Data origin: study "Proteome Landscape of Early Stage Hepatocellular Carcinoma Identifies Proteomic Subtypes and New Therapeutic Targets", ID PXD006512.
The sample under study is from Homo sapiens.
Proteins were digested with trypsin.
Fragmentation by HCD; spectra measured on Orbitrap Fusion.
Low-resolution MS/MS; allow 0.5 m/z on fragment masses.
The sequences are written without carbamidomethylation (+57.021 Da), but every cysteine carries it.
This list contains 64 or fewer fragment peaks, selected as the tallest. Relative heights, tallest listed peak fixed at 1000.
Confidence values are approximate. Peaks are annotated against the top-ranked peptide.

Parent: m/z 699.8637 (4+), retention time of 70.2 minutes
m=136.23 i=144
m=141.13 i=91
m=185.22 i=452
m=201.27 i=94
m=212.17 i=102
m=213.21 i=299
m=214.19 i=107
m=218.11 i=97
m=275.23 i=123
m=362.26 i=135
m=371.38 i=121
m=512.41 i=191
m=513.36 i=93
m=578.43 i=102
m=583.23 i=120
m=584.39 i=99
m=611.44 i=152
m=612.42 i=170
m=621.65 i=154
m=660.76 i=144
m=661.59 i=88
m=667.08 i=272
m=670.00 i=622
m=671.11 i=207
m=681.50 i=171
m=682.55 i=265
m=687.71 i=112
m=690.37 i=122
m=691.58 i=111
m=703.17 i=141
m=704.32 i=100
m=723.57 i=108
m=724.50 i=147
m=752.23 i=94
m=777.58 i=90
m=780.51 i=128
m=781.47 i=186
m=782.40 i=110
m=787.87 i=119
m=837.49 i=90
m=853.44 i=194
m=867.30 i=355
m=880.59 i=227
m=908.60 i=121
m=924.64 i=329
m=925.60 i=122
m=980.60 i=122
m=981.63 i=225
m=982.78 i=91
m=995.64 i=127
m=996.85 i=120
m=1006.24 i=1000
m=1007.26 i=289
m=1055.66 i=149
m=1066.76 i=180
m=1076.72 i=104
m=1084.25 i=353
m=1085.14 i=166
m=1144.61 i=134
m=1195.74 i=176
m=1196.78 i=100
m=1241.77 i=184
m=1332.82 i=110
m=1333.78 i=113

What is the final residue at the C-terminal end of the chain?
Arginine (R)

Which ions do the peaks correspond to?
136.23: imm. Y | 185.22: a2 | 213.21: b2 | 512.41: y4 | 611.44: y5 | 612.42: b6-H2O | 667.08: y12++ | 723.57: y13++ | 724.50: y6 | 787.87: y14++ | 837.49: y7 | 867.30: y16++ | 908.60: y8 | 924.64: y17++ | 980.60: b19++ | 995.64: y9 | 1006.24: y18++ | 1055.66: y19++ | 1066.76: y10 | 1084.25: y20++ | 1195.74: y11 | 1196.78: y11 isotope | 1332.82: y12

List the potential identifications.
{"LVLSGCGVYDGTEIHEASAILVHLSR": "99%"}

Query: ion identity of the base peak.
At m/z 1006.24 the ion is y18++, which denotes the last 18 residues (YDGTEIHEASAILVHLSR), charge 2+.